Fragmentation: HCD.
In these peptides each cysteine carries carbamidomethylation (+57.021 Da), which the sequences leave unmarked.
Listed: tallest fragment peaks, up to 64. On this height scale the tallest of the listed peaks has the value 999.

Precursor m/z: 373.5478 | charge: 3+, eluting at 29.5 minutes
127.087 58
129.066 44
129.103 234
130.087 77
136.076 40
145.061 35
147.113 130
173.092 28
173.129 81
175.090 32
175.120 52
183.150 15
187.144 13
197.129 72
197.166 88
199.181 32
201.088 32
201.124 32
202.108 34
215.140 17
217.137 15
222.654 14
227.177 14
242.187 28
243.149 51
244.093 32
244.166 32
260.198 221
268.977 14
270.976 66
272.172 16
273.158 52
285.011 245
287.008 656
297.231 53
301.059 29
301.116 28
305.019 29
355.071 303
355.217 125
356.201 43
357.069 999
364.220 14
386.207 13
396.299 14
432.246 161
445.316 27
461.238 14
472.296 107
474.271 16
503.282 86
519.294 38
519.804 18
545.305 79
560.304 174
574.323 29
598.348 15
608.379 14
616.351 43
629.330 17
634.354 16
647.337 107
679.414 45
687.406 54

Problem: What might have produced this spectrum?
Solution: KMLVSGAGDIK (very high)

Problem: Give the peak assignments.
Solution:
- 129.10: y1-H2O
- 130.09: y1-NH3
- 147.11: y1
- 242.19: y2-H2O
- 244.09: internal AGD
- 260.20: y2
- 301.12: internal GAGD
- 355.22: b3-H2O
- 356.20: b3-NH3
- 432.25: y4
- 472.30: b4
- 503.28: y5
- 560.30: y6
- 616.35: b6
- 629.33: y7-H2O
- 647.34: y7

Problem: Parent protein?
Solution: T-complex protein 1 subunit zeta (CCT6A, P40227), residues 45 to 55 (other genes whose proteins hold it: 1).

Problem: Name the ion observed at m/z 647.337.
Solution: It is y7 at m/z 647.337: the last 7 residues (SGAGDIK), charge 1+.